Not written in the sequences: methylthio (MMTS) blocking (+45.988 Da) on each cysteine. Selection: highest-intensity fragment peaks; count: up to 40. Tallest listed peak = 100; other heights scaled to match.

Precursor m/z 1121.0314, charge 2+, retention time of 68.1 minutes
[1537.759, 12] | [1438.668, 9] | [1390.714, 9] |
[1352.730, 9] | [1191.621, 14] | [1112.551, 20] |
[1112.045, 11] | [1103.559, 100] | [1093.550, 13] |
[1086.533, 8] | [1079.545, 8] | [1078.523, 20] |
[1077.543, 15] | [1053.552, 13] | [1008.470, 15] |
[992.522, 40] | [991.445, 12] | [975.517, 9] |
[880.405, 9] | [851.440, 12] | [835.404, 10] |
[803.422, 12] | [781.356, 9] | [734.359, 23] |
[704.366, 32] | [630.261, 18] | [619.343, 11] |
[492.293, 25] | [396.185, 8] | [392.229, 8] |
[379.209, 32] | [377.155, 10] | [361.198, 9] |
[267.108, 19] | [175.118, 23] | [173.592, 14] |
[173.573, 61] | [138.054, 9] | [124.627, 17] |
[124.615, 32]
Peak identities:
704.37	y6
803.42	y7
1053.55	y9
267.11	b2
781.36	b7
1438.67	b12
991.45	b17²⁺
377.16	b3-H2O
1112.05	prec-H2O²⁺
1112.55	prec-H2O²⁺+i
Top candidate: HEQGSIEMFEHLVNSNELK [good]
Elemental formula: C96H149N27O33S | Calculated monoisotopic mass: 2240.0532 Da | Precursor error: -2.2 ppm | Intensity explained: 20% | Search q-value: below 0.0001 | Source protein: Deoxynucleoside triphosphate triphosphohydrolase SAMHD1 (Samhd1, Q60710) | Location: 265-283 | Species: Mus musculus | Order not fixed by the main ion series: H1-E2, Q3-E7, M8-E10, H11-L12, N14-E17, L18-K19

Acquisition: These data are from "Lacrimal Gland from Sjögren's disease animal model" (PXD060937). Sample from Mus musculus. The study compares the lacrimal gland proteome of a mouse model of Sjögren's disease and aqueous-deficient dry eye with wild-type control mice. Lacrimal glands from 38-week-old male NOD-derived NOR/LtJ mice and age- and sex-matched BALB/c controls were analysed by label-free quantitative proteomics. The sample: material: lacrimal gland; strain: NOR/LtJ (NOD-derived); health: Sjögren's disease model (dry eye); time: 38 weeks of age; extract: urea lysate, S-Trap tryptic digest. Digestion protease: trypsin. Tandem mass spectra were obtained on Orbitrap Fusion ETD by means of HCD fragmentation.